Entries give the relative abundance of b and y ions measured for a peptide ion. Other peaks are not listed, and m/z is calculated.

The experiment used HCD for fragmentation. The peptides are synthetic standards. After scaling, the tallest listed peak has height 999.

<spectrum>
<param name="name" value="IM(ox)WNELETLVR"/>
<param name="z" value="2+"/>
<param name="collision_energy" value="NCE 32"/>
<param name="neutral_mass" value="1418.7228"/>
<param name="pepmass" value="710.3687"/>
<MZ>175.119 261.127 274.187 387.271 447.206 488.319 561.249 580.309 617.362 653.827 690.292 730.446 859.488 973.531 1159.611 1306.646</MZ>
<height>125 385 62 52 42 166 10 10 187 52 31 260 198 385 999 21</height>
<ion>"y1" "b2" "y2" "y3" "b3" "y4" "b4" "y9²⁺" "y5" "y10²⁺" "b5" "y6" "y7" "y8" "y9" "y10"</ion>
</spectrum>

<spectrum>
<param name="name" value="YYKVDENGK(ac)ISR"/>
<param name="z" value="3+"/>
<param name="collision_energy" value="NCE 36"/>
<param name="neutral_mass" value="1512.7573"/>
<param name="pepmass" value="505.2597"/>
<MZ>175.119 262.151 327.134 375.235 545.341 554.297 594.323 602.362 716.405 845.448 960.474 969.431 1059.543</MZ>
<height>450 719 50 999 190 140 160 450 170 50 150 70 160</height>
<ion>"y1" "y2" "b2" "y3" "y4" "b4" "y10²⁺" "y5" "y6" "y7" "y8" "b8" "y9"</ion>
</spectrum>

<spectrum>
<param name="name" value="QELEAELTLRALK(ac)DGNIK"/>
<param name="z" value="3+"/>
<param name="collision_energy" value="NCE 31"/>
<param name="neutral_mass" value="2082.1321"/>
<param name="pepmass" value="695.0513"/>
<MZ>147.113 258.108 260.197 371.193 431.261 500.235 528.812 546.288 585.354 635.878 692.420 716.394 756.941 792.459 829.478 856.981 900.515 913.523 978.044</MZ>
<height>200 150 90 50 270 10 40 60 80 260 420 60 480 999 20 709 40 809 90</height>
<ion>"y1" "b2" "y2" "b3" "y4" "b4" "y9²⁺" "y5" "y10²⁺" "y11²⁺" "y12²⁺" "y6" "y13²⁺" "y14²⁺" "y7" "y15²⁺" "y8" "y16²⁺" "y17²⁺"</ion>
</spectrum>

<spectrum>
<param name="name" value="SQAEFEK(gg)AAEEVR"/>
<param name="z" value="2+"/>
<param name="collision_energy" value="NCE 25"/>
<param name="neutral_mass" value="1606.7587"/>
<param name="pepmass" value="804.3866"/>
<MZ>175.119 216.098 274.187 287.135 403.230 416.178 458.746 523.267 532.273 563.246 596.801 603.310 661.323 674.347 692.289 696.841 760.871 916.485 934.427 1005.464 1045.527 1076.501 1192.596 1205.543 1321.638 1334.586 1392.675 1433.654</MZ>
<height>210 619 260 400 300 370 20 30 320 130 200 529 210 809 160 999 70 609 300 210 639 180 849 120 430 100 519 150</height>
<ion>"y1" "b2" "y2" "b3" "y3" "b4" "y7²⁺" "y8²⁺" "y4" "b5" "y9²⁺" "y5" "y10²⁺" "y6" "b6" "y11²⁺" "y12²⁺" "y7" "b7" "b8" "y8" "b9" "y9" "b10" "y10" "b11" "y11" "b12"</ion>
</spectrum>

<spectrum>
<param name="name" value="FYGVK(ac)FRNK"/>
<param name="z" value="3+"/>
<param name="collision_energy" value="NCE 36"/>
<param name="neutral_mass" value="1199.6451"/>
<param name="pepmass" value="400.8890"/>
<MZ>147.113 261.156 311.139 367.719 368.160 417.257 445.764 527.296 564.325 734.431 833.499 890.521</MZ>
<height>60 100 20 340 10 270 150 30 739 999 100 320</height>
<ion>"y1" "y2" "b2" "y5²⁺" "b3" "y3" "y7²⁺" "y8²⁺" "y4" "y5" "y6" "y7"</ion>
</spectrum>

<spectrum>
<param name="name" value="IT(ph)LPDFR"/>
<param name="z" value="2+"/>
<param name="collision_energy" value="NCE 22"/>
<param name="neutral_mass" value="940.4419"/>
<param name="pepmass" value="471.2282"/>
<MZ>175.119 267.637 295.105 322.187 324.179 408.189 437.214 534.267 620.269 647.351 828.365</MZ>
<height>20 100 210 869 50 40 50 999 60 500 130</height>
<ion>"y1" "y4²⁺" "b2" "y2" "y5²⁺" "b3" "y3" "y4" "b5" "y5" "y6"</ion>
</spectrum>

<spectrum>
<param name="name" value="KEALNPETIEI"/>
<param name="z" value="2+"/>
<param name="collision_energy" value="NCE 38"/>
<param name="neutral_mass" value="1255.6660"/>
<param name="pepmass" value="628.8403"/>
<MZ>132.102 258.145 261.145 278.658 329.182 391.706 442.266 556.309 653.362 782.404 883.452 996.536 1125.579</MZ>
<height>999 210 184 26 131 53 289 999 79 368 473 158 53</height>
<ion>"y1" "b2" "y2" "b5²⁺" "b3" "b7²⁺" "b4" "b5" "b6" "b7" "b8" "b9" "b10"</ion>
</spectrum>